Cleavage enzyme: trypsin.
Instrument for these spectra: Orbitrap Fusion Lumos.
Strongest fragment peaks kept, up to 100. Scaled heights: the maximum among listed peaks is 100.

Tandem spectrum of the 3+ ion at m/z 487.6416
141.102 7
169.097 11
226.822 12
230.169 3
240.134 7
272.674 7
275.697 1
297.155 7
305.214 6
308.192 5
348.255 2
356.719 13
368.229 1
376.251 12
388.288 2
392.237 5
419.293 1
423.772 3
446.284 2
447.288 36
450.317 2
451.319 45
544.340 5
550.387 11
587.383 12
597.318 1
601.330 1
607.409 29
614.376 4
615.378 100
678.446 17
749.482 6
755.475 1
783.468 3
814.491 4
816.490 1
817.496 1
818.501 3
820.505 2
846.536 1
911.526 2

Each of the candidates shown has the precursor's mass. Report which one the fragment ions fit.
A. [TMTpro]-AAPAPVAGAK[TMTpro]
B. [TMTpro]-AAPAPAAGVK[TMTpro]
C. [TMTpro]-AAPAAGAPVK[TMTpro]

B ([TMTpro]-AAPAPAAGVK[TMTpro]).

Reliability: 99%
Assignments:
| m/z | ion |
|---|---|
| 451.319 | y1 +K[TMTpro] |
| 550.387 | y2 +V |
| 275.697 | y2^2+ |
| 607.409 | y3 +G |
| 678.446 | y4 +A |
| 749.482 | y5 +A |
| 846.536 | y6 +P |
| 423.772 | y6^2+ |
| 376.251 | b1 +[TMTpro]-A |
| 447.288 | b2 +A |
| 544.340 | b3 +P |
| 615.378 | b4 +A |
| 783.468 | b6 +PA |
| 911.526 | b8 +AG |
| 348.255 | a1 |
| 419.293 | a2 |
| 587.383 | a4 |
| 755.475 | a6 |
| 141.102 | int(AP-CO) |
| 169.097 | int(AP) |
| 240.134 | int(APA) |
| 297.155 | int(PAAG) |
| 305.214 | whole tag |